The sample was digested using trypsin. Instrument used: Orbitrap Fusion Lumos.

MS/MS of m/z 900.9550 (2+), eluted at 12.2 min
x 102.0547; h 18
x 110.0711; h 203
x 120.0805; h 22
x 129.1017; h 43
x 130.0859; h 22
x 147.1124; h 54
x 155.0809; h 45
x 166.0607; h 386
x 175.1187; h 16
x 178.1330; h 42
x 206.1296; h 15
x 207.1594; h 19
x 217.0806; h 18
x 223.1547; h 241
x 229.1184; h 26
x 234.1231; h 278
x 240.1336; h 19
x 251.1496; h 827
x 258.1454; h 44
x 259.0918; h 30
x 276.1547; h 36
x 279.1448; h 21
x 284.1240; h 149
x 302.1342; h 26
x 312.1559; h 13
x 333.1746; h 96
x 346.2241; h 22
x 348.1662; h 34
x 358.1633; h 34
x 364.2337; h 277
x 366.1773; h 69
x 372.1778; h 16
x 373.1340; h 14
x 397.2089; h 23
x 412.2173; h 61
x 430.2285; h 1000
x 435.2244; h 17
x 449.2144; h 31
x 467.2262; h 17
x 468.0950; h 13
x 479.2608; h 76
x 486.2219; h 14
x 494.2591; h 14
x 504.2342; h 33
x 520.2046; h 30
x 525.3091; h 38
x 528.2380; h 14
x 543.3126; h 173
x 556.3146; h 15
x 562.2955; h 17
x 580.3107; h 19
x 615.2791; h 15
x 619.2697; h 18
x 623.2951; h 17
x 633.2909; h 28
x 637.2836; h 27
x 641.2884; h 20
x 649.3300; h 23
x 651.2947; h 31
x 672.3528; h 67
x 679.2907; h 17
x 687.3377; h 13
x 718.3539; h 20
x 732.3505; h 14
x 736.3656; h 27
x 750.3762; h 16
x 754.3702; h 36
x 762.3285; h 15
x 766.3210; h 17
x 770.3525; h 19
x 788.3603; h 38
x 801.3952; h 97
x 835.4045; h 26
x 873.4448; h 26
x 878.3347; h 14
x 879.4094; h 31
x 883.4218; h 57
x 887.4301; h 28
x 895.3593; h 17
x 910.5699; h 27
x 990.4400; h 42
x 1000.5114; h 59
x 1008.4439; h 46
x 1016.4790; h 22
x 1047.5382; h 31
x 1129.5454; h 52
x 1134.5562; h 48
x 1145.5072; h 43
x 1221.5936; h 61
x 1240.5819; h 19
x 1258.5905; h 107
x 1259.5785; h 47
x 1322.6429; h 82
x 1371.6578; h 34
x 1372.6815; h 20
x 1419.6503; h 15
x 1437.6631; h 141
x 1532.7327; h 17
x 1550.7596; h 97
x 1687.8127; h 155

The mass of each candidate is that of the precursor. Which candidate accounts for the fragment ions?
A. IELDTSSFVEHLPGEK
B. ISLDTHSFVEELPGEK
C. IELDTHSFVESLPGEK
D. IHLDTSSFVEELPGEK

D fits best. b and y ions that find a matching peak: 8 for A, 16 for B, 8 for C and 23 for D.

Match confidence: 99%
Matched peaks:
- y1+, 147.11
- y2+, 276.15
- y3+, 333.17
- y4+, 430.23
- y5+, 543.31
- y6+, 672.35
- y7+, 801.40
- y9+, 1047.54
- y10+, 1134.56
- y11+, 1221.59
- y12+, 1322.64
- y13+, 1437.66
- y14+, 1550.76
- y15+, 1687.81
- b2+, 251.15
- b3+, 364.23
- b4+, 479.26
- b5+, 580.31
- b7+, 754.37
- b9+, 1000.51
- b10+, 1129.55
- b11+, 1258.59
- b12+, 1371.66
- y1-H2O+, 129.10
- y1-NH3+, 130.09
- y2-H2O+, 258.15
- y4-H2O+, 412.22
- y13-H2O+, 1419.65
- y14-H2O+, 1532.73
- y15-H2O++, 835.40
- b3-H2O+, 346.22
- b5-H2O+, 562.30
- b6-H2O+, 649.33
- b7-H2O+, 736.37
- b8-H2O+, 883.42
- b11-H2O+, 1240.58
- a2+, 223.15
- PG internal, 155.08
- DT internal, 217.08
- LD internal, 229.12
- EE internal, 259.09
- PGE internal, 284.12
- HLD internal, 366.18
- EEL internal, 372.18
- ELPG internal, 397.21
- HLDT internal, 467.23
- immonium E, 102.05
- immonium H, 110.07
- immonium F, 120.08